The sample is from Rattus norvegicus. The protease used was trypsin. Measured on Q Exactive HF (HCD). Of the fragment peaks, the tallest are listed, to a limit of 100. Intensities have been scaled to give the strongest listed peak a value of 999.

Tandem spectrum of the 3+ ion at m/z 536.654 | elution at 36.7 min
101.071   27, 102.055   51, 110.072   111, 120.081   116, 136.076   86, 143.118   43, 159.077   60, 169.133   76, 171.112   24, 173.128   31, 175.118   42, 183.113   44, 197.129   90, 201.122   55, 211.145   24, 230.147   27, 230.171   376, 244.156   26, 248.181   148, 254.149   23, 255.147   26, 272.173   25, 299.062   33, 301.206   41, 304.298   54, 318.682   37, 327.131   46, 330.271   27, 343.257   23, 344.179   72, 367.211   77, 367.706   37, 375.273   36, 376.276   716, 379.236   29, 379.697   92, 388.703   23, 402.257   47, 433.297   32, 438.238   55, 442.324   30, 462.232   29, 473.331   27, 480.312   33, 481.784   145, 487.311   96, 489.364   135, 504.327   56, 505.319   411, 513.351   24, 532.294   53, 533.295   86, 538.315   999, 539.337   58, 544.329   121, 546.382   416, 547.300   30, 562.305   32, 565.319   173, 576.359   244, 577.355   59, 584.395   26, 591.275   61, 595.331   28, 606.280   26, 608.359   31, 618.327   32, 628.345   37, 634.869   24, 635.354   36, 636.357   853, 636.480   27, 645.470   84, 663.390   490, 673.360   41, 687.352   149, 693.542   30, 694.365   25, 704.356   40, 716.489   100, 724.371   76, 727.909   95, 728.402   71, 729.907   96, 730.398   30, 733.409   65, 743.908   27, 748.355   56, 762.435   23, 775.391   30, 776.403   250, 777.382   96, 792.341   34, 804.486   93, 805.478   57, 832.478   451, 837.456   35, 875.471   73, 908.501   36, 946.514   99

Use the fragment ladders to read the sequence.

The precursor at m/z 536.654, charge 3+, has a neutral mass of 1606.940 Da.

y series (read from the C-terminus; start 19.018, water plus a proton):
y1 376.276: +357.258 = K(+229.16)
y2 505.319: +129.043 = E
y3 576.359: +71.040 = A
y4 663.390: +87.031 = S
MH+ minus the last y ion: 944.56 = a gap, left open

Beginning at a proton (1.007), read the b ions from the N-terminus:
b1 301.206: +300.199 = A with the terminal +229.16
b2 402.257: +101.051 = T
b3 565.319: +163.062 = Y
b4 636.357: +71.038 = A
b5 733.409: +97.052 = P
b6 832.478: +99.069 = V

Across the two ladders, b 832.478 to the complement of y 663.390: 113.09 = L/I

[+229.1629]-ATYAPVISAEK[+229.1629] is the matched peptide, and its calculated mass is 1606.934 Da. The steps do not tell L from I, so the letters chosen there are not shown by the ladders.

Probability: 0.99
Peaks accounted for: 102.055 (immonium E), 136.076 (immonium Y), 230.171 (whole tag), 244.156 (y2-H2O 2+), 301.206 (b1), 376.276 (y1), 402.257 (b2), 487.311 (y2-H2O), 505.319 (y2), 565.319 (b3), 576.359 (y3), 608.359 (a4), 636.357 (b4), 663.390 (y4), 733.409 (b5), 804.486 (a6), 832.478 (b6)